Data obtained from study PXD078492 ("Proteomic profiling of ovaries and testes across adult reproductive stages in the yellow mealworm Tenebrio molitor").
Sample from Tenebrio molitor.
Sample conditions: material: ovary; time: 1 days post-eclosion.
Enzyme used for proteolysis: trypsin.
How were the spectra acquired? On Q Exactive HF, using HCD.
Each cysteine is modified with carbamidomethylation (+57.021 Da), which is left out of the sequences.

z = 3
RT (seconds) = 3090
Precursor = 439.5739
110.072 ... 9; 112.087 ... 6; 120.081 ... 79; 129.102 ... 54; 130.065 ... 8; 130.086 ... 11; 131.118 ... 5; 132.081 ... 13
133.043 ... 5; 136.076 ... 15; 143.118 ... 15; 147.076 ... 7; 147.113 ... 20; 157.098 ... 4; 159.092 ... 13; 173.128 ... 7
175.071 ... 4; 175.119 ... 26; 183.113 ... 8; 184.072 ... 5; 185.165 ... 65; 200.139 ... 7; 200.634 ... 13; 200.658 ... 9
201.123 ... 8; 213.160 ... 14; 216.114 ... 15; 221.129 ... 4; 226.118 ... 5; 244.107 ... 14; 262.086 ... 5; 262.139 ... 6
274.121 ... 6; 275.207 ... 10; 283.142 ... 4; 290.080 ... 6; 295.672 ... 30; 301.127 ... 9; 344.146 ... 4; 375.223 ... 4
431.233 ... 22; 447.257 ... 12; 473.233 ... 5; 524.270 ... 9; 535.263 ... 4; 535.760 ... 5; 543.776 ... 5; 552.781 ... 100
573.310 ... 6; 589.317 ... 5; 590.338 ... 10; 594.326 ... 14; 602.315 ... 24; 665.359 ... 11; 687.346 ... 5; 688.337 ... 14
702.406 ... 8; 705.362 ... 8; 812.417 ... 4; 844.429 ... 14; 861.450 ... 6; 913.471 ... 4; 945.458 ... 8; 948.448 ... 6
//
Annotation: 175.12 = y1 +R, 590.34 = y5, 295.67 = y5^2+, 705.36 = y6 +D, 861.45 = y8 +GV, 431.23 = y8^2+, 524.27 = y9^2+ +W, 552.78 = y10^2+ +G, 602.32 = y11^2+ +V, 213.16 = b2 +LV, 573.31 = y5-17, 688.34 = y6-17, 844.43 = y8-17, 543.78 = y10-18^2+, 185.17 = a2, 129.10 = internal VG-28, 157.10 = internal VG, 216.11 = internal GW-28, 244.11 = internal GW, 301.13 = internal GWG, 112.09 = imm(R-17), 159.09 = imm(W)
Proposed sequence: LVGWGVDTTGRR
Posterior probability: 0.99
Elemental formula: C57H93N19O17
Calculated monoisotopic mass: 1315.6997 Da
Share of listed intensity explained: 54%
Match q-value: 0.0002
From protein: Exuperantia SAM-like domain-containing protein (GEV33_010112, A0A8J6L705)
Residues the ladder does not order: G5-V6, T8-R11